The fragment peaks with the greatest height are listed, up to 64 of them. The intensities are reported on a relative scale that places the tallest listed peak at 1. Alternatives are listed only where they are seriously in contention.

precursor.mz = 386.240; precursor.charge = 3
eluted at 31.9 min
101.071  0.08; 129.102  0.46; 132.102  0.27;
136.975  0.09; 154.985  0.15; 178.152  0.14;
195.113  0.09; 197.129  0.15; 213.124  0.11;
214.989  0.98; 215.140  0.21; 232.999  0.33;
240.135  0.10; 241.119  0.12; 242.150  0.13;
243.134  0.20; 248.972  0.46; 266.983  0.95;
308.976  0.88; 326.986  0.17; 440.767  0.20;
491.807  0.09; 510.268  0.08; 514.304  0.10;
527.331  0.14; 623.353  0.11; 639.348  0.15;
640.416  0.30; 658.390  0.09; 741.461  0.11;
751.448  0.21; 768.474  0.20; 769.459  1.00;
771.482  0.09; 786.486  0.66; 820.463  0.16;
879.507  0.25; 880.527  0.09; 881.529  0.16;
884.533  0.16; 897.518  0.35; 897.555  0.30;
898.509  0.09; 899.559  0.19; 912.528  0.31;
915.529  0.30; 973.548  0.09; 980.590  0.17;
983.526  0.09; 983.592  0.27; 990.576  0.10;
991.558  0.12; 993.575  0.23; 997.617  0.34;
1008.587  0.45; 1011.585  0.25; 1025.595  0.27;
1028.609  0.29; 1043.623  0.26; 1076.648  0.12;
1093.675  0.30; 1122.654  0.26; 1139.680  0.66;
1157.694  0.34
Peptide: KEIERLKQL - 0.99
Monoisotopic mass: 1155.6976 Da | Bond coverage: 5 of 8 | Taxon: Homo sapiens
Explained peaks: 101.071 is imm(Q) | 132.102 is y1 | 240.135 is b2-H2O | 241.119 is b2-NH3 | 242.150 is y2-H2O | 243.134 is y2-NH3 | 440.767 is b7-NH3++ | 527.331 is int(ERLK) | 639.348 is b5-NH3 | 640.416 is y5-NH3 | 741.461 is a6 | 751.448 is b6-H2O | 768.474 is y6-H2O | 769.459 is b6 | 786.486 is y6 | 880.527 is b7-NH3 | 897.555 is b7 | 1008.587 is b8-NH3 | 1011.585 is y8-NH3 | 1028.609 is y8

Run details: The sample material stems from Homo sapiens. Sample details: strain: ECN90 beta-cell line; material: pancreatic beta cells; treatment: interferon-alpha; fraction: odd HPLC fractions pool. Enzyme: none (no digestion step). The instrument used was Q Exactive HF.